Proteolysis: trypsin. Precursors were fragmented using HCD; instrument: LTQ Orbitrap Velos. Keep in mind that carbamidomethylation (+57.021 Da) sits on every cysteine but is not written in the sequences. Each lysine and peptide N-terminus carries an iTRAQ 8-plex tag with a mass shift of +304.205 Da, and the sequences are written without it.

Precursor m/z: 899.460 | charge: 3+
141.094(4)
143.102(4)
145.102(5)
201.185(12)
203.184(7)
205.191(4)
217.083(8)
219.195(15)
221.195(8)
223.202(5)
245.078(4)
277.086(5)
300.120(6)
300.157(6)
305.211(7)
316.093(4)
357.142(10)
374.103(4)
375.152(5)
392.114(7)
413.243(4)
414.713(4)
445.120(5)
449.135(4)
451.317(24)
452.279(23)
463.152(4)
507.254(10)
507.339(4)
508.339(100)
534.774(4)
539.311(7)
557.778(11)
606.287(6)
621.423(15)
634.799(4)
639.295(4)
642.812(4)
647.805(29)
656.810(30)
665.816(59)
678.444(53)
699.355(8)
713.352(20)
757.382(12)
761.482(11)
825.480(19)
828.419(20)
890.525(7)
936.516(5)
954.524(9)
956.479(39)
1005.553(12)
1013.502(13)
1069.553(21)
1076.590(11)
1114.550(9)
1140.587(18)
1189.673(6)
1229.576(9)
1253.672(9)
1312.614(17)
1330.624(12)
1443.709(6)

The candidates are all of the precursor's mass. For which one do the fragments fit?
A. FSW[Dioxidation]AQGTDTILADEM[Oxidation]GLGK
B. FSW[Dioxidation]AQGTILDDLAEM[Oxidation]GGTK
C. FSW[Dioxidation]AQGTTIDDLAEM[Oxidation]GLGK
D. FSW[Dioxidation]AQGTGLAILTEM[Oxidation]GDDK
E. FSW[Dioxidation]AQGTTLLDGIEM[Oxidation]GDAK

Option A: FSW[Dioxidation]AQGTDTILADEM[Oxidation]GLGK. Totals of matched b and y ions: 20 for A, 9 for B, 16 for C, 8 for D and 9 for E.

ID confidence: 90%
Fragment matches:
internal TD: 217.08
internal DE: 245.08
internal EM[Oxidation]: 277.09
internal LAD: 300.16
whole tag: 305.21
internal DEM[Oxidation]-H2O: 374.10
internal GTDT: 375.15
internal DEM[Oxidation]: 392.11
y5 2+: 413.24
internal DEM[Oxidation]G: 449.14
y1: 451.32
b1: 452.28
internal ADEM[Oxidation]: 463.15
y2: 508.34
b2: 539.31
y3: 621.42
y4: 678.44
b3: 757.38
y5-CH4SO: 761.48
y5: 825.48
b4: 828.42
y6-CH4SO: 890.53
y6-H2O: 936.52
y6: 954.52
b5: 956.48
y7-CH4SO: 1005.55
b6: 1013.50
y7: 1069.55
y8-CH4SO: 1076.59
b7: 1114.55
y8: 1140.59
y9-CH4SO: 1189.67
b8: 1229.58
y9: 1253.67
b9-H2O: 1312.61
b9: 1330.62
b10: 1443.71